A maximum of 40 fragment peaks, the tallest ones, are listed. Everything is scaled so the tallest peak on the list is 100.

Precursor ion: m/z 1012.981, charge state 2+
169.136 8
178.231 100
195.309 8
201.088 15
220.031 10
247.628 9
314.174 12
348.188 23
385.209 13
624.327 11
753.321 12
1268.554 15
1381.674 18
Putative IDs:
1. EALAMQIEQEEEYISNK | 90%
Mods: none
Bonds covered: 7 of 16
Source protein: Uncharacterized protein (I4F81_006752, A0ACC3C1Z3)
Residues: 78-94
Neutral mass: 2023.947 Da
Order not fixed by the main ion series: E1-A2, M5-Q6, E8-E12, Y13-I14, S15-K17
Interpreted peaks: {"348.188": "y3", "624.327": "y5", "1268.554": "y10", "1381.674": "y11", "201.088": "b2", "314.174": "b3", "385.209": "b4"}

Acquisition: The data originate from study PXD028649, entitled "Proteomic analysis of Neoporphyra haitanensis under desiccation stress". Sample from Pyropia haitanensis. Sample conditions: material: thalli; treatment: desiccation to 5% relative water content. Enzyme used for proteolysis: trypsin. Data were collected with HCD fragmentation on Orbitrap Fusion Lumos.